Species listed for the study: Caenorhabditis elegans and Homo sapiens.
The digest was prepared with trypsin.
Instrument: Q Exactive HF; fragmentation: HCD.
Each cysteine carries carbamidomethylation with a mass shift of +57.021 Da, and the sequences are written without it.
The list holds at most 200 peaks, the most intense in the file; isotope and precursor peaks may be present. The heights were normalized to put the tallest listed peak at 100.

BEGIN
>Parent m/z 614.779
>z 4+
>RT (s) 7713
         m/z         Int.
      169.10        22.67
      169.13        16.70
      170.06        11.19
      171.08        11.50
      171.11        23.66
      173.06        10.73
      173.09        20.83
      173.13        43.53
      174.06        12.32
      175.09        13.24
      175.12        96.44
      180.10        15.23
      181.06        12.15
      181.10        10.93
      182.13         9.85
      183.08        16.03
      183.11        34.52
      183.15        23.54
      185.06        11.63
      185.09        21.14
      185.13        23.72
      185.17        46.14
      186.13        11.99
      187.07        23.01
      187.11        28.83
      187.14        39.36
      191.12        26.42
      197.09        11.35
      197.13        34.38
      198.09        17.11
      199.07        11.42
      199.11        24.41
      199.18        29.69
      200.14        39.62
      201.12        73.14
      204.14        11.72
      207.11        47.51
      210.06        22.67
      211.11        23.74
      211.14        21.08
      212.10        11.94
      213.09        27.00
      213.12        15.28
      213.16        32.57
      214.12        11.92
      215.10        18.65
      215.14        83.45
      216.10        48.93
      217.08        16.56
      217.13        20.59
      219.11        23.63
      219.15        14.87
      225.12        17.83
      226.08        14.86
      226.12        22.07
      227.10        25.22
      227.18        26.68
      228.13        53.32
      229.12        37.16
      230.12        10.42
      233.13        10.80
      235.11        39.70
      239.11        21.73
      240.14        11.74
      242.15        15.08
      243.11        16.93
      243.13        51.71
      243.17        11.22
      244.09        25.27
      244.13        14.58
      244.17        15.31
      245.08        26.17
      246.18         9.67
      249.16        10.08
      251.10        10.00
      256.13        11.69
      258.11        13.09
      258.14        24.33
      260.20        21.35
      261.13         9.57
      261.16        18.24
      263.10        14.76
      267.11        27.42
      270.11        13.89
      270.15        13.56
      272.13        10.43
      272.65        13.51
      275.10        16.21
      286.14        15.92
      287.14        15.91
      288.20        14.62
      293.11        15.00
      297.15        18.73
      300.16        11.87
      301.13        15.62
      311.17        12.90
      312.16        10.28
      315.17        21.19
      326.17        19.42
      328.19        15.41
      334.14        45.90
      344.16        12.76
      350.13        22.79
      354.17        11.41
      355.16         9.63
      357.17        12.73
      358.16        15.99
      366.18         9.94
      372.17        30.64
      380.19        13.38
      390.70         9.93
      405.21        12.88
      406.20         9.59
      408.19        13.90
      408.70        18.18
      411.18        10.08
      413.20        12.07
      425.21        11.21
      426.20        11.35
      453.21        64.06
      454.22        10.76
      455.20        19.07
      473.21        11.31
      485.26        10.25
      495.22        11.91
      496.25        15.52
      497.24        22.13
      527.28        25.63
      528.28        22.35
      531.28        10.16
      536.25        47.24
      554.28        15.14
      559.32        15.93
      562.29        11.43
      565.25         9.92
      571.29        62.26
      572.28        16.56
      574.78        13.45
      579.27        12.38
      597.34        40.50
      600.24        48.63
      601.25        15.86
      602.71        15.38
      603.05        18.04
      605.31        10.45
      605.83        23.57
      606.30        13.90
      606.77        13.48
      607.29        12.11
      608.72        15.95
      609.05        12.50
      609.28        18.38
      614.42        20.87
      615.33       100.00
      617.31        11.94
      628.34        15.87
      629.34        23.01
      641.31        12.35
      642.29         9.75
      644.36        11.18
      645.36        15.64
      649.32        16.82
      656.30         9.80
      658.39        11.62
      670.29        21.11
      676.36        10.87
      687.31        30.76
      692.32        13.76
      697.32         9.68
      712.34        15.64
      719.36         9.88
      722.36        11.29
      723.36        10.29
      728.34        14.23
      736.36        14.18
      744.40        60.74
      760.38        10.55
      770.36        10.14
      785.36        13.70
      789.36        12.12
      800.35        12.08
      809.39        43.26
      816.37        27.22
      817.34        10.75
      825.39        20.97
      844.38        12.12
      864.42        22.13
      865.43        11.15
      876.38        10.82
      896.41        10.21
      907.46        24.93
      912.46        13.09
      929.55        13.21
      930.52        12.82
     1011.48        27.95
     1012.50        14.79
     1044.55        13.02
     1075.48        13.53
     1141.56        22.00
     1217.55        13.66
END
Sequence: AYHTVDEADLEHFQSLM[Oxidation]YDR
Confidence: 0.90
Also possible: nothing close
PTMs: oxidation on M17; Elemental formula: C107H154N28O37S; Intensity explained: 16%; Bond coverage: 14 of 19; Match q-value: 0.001; Species: Caenorhabditis elegans
Fragment ions: y1 (175.12), y3 (453.21), y4 (600.24), y5++ (357.17), y6 (800.35), y8 (1075.48), y9++ (606.77), y12++ (785.36), b2 (235.11), b3 (372.17), b4 (473.21), b5 (572.28), b6 (687.31), b6++ (344.16), b7 (816.37), y4-CH4SO (536.25), y6-CH4SO (736.36), y7-CH4SO (864.42), y9-CH4SO++ (574.78), y14-H2O++ (876.38), b4-H2O (455.20), b5-H2O (554.28), a2 (207.11), y7-CH4SO M+1 (865.43)